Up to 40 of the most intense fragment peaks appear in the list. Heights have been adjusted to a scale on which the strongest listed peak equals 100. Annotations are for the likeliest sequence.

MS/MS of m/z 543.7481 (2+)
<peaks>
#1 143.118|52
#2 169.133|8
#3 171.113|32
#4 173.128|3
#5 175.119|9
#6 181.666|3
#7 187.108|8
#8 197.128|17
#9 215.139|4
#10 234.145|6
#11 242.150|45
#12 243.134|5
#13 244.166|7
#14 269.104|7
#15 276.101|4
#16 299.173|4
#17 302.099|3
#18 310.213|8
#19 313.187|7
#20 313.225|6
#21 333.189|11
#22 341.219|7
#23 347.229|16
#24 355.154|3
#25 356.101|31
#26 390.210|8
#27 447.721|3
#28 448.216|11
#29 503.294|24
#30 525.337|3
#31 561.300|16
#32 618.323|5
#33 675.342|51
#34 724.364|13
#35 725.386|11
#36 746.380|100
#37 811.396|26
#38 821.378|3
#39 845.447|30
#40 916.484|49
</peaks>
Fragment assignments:
| m/z | ion |
|---|---|
| 175.12 | y_1 +R |
| 333.19 | y_3 +AS |
| 448.22 | y_4 +D |
| 561.30 | y_5 +L |
| 724.36 | y_6 +Y |
| 811.40 | y_7 +S |
| 276.10 | b_3 +GAM[Oxidation] |
Possible sequences:
* GAM[Oxidation]SYLDASR (90%)
Monoisotopic mass: 1085.4812 Da
Bond coverage: 6 of 9
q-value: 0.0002
Protein match: Probable chromosome partitioning protein ParA (parA, Q1LVD4)
Residues: 323-332
Measured neutral mass: 1085.482 Da
Probably mixed in: AVAVAGDISQR, charge 2, m/z 543.80; its peaks: b_2 171.11, b_3 242.15, b_4 341.22, y_3 390.21, y_4 503.29, y_5 618.32, y_6 675.34, y_7 746.38, y_8 845.45, y_9 916.48

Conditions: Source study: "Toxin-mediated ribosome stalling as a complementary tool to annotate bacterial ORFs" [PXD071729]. The biological material was derived from Mycobacterium tuberculosis H37Rv. The digestion used trypsin. The mass spectrometer was Orbitrap Eclipse.